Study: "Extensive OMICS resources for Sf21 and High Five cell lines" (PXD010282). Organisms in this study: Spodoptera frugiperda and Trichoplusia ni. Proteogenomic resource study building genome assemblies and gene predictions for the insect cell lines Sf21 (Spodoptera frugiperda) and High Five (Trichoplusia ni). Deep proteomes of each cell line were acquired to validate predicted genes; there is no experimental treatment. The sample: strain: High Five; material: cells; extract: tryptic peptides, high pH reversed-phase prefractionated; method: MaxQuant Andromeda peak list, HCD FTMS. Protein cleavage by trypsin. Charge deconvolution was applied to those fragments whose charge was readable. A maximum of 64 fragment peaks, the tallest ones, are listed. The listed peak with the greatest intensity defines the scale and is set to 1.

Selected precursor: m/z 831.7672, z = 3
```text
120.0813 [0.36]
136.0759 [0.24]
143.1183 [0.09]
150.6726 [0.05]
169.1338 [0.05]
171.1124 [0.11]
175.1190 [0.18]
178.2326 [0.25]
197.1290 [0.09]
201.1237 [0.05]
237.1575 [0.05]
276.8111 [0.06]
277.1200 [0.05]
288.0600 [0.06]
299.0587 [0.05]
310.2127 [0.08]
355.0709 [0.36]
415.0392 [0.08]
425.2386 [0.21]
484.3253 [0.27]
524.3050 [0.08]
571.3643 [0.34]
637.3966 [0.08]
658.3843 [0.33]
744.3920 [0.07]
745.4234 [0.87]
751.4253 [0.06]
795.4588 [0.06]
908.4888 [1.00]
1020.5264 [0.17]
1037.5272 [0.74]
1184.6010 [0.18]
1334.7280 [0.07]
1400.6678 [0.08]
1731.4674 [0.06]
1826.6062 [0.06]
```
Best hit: AVTPVIDVINADTFEYSSSPLVR (very high)
Mods: none | Calculated mass: 2492.2799 Da | Mass error: -0.0 ppm | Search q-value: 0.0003 | Species: Trichoplusia ni | Observed mass: 2492.280 Da | Order not fixed by the main ion series: A1-V2, T3-V8, I9-A11, D12-T13, P20-V22
Fragment ions:
908.4888	y8
745.4234	y7
1037.5272	y9
120.0813	Imm-F
571.3643	y5
658.3843	y6
484.3253	y4
136.0759	Imm-Y
425.2386	internal-PVID
1184.6010	y10
175.1190	y1
171.1124	b2
143.1183	a2
197.1290	internal-PV
1400.6678	y12
637.3966	internal-PVIDVI
524.3050	internal-PVIDV
310.2127	internal-PVI
795.4588	b8
201.1237	internal-VT
169.1338	internal-PV-CO
277.1200	internal-FE